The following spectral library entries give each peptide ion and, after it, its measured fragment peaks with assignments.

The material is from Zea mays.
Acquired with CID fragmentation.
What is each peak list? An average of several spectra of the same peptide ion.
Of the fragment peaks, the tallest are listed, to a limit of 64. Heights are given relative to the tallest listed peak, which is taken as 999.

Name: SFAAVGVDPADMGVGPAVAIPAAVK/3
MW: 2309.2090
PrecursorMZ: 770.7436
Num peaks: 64
207.1111 158 a2
297.1478 143
306.1384 462 b3
311.1960 175
377.1740 814 b4
399.2207 98
425.2327 101
426.7522 116
440.2049 136
440.2391 130
448.2472 159 a5
468.7916 297 y10++
476.2412 420 b5
485.2999 999 y5
497.2976 158 y11++
507.2834 304
514.2865 194
515.2505 129 b6-H2O
526.8021 97
532.2271 114
543.2856 127
564.3073 94
572.2923 128
575.7428 129
598.3812 194 y6
606.3473 257
632.3294 121 b7
632.7889 109
637.7993 104
669.4203 556 y7
705.4134 724
728.4298 105
734.3168 219
747.3602 134 b8
750.3978 142
768.4833 391 y8
772.4016 528
780.4104 120
782.4343 151 y17++
783.4456 211
814.4068 233
821.3550 676
839.5232 95 y9
840.9578 125
852.4826 410
888.9304 127
915.4548 135 b10
915.4761 108
918.4823 124
936.5756 519 y10
941.4656 161
949.4038 120
968.0337 145
984.4646 110
993.5965 831 y11
998.4887 129
1006.4284 440
1063.4430 350
1064.4602 125
1132.4650 107
1150.4893 475
1150.6918 130
1263.5653 208
1297.7107 97
Conf.: 0.99

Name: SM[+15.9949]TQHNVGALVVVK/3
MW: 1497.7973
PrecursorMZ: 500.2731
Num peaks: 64
235.0705 301 b2
249.0975 233
280.0926 196
313.2284 307
314.1616 282
340.6504 275
342.1546 233
345.2432 209 y3
349.1294 319 b6-H2O++
353.6334 196
361.6712 298
366.6749 282
382.1317 272
394.6720 265
395.2646 238
423.2576 188
440.1581 294
444.3148 223 y4
453.6821 189
456.9071 272
473.2581 233
479.6046 279
480.5414 421
494.2225 433
494.5939 288 parent-NH3+++
496.7224 272
518.3104 629 y10++
521.2222 298
552.2656 207
561.2818 265
568.2103 205
569.2863 231
582.2188 205
582.8421 205
586.2165 464
591.2895 587
592.2581 470
593.7823 349
601.2290 189 b5
606.2762 294
611.2626 231
615.8120 349
629.4319 235
632.8682 251 y12++
644.8069 216
646.3181 210
654.4152 342
656.3194 207
669.3576 247
683.2558 286
685.4491 999 y7
686.3542 207
688.3250 209
701.2684 189
701.8033 266
715.2746 496 b6
794.4639 230
800.3164 286
803.3615 601
817.3191 317
921.4846 207
924.4035 217
1027.5649 210
1055.4838 207 b10
Conf.: 0.99

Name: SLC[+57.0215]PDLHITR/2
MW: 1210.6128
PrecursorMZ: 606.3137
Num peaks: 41
201.1201 21 b2
276.1616 36 y2
301.1449 28
333.1520 22 a3
361.1476 78 b3
373.1116 33 int C[+57.0215]PD
389.2435 49 y3
400.2126 31
417.2304 29 y7-H2O++
426.2328 93 y7++
458.1981 23 b4
463.2210 29 int PDLH
497.2416 46 y8-H2O++
497.7374 91 y8-NH3++
506.2475 307 y8++
509.2736 17 y4-NH3
512.7761 47
526.3007 154 y4
554.2934 52
562.7926 20 y9++
571.8097 30
576.3050 25 int PDLHI
595.2574 23
622.3580 16 y5-NH3
623.2520 23
639.3835 220 y5
701.3599 144
737.3841 18 y6-NH3
754.4107 126 y6
795.3709 18 a7
814.4460 156
823.3681 29 b7
833.4483 15 y7-H2O
834.4413 47 y7-NH3
835.4332 18 y7-NH3 M+1
837.3769 13
851.4605 999 y7
913.5138 99
994.4650 15 y8-NH3
1011.4903 238 y8
1041.5712 30
Conf.: 0.99